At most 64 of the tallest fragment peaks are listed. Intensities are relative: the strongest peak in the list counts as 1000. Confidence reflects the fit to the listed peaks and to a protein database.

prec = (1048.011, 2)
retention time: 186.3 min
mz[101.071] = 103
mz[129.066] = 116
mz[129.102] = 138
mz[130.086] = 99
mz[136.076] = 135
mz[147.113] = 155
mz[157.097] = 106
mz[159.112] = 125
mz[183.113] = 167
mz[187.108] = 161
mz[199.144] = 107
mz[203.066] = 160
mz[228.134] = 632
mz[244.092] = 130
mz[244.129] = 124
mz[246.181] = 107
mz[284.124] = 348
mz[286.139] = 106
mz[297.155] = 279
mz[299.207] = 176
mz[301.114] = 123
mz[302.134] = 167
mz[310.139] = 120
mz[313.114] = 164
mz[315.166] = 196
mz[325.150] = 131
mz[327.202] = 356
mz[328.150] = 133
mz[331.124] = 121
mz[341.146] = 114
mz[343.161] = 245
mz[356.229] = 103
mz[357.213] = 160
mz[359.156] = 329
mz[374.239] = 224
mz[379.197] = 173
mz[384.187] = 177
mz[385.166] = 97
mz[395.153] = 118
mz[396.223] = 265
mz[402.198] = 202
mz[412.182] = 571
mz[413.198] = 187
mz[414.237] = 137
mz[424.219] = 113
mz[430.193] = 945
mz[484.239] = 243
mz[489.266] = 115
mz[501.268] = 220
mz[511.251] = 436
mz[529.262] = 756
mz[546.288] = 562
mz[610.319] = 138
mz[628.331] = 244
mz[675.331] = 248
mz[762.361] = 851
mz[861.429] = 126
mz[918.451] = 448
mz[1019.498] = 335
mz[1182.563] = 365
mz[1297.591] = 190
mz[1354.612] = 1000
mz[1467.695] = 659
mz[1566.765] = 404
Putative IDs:
1. DSVGAVVLGDYTGVSEGDQVK	firm
Molecular formula: C89H143N23O35 | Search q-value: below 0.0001 | Taxon: Bordetella bronchiseptica | Order not shown by the fragments: D1-S2
Assigned peaks: y13 1354.61 | b5 430.19 | y7 762.36 | b6 529.26 | y14 1467.70 | internal QV 228.13 | b5-18 412.18 | y5 546.29 | y9 918.45 | b6-18 511.25 | y15 1566.77 | y11 1182.56 | internal VGAV 327.20 | b3-18 284.12 | y10 1019.50 | b4 359.16 | y6 675.33 | internal DQV 343.16 | b7 628.33 | y3 374.24 | a6 501.27 | a5 402.20 | internal SVGA 315.17 | y12 1297.59 | b3 302.13 | internal SV 187.11 | y3-17 357.21 | b2 203.07 | y1 147.11 | y1-18 129.10 | b7-18 610.32 | imm Y 136.08 | internal DQ 244.09 | y8 861.43 | internal SV-28 159.11 | internal SVG 244.13 | internal GDQ 301.11 | internal GA 129.07 | y4 489.27 | b4-18 341.15 | internal VV 199.14 | y2 246.18 | internal LGD 286.14 | internal VG 157.10 | imm Q 101.07 | y3-18 356.23 | y1-17 130.09

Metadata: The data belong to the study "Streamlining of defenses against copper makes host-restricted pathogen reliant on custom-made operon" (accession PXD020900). The sample is from Bordetella bronchiseptica. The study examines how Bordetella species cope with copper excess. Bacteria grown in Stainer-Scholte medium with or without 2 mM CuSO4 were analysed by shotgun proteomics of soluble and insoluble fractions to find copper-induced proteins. Experimental condition: material: cells; medium: Stainer-Scholte medium. Digestion enzyme: trypsin. Instrument used: Q Exactive.